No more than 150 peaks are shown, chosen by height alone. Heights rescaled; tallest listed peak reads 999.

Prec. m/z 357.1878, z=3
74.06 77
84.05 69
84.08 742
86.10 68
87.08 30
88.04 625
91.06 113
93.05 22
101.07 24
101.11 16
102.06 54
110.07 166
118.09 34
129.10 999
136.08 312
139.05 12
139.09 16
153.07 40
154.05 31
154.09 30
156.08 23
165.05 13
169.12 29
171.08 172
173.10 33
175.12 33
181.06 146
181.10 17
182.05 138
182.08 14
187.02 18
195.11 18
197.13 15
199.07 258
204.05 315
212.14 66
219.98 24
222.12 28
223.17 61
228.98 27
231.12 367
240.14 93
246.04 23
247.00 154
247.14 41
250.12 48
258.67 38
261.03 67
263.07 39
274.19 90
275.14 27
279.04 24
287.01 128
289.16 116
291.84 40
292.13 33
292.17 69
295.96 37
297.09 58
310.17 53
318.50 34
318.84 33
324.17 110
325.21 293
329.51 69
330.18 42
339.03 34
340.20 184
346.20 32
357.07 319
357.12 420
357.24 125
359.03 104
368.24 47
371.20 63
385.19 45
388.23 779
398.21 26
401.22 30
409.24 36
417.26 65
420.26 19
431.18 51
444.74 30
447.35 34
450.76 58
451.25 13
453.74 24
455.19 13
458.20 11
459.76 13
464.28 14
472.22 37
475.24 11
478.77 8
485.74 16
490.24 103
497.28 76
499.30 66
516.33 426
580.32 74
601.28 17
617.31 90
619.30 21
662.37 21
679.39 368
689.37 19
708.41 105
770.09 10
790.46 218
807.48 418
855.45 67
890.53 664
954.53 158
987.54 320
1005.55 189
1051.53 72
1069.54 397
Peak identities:
  84.08 Imm-K-NH3
  88.04 a1+
  101.11 Imm-K
  118.09 y1+
  136.08 Imm-Y
  199.07 b2-CH4SO+
  258.67 y4++
  263.07 b2+
  274.19 y2+
  318.84 y7+++
  340.20 y5++
  371.20 y3-NH3+
  388.23 y3+
  420.26 internal KYK
  499.30 y4-NH3+
  516.33 y4+
  662.37 y5-NH3+
  679.39 y5+
  790.46 y6-NH3+
  807.48 y6+
  890.53 y7-CH4SO+
  954.53 y7+
  1069.54 precursor+
Matches: {"DM[Oxidation]KYKNRV": "almost certain, 99%"}
Modified residues: oxidation on M2; Mass error: +2.8 ppm; Backbone bonds with an ion: 7 of 7; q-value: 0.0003; Order taken from the database: none

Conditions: The specimen is from Homo sapiens. The sample: extract: MHC class I immunoprecipitated peptides. The peptides under study were measured in the absence of a protease digestion step. Data were collected on orbitrap.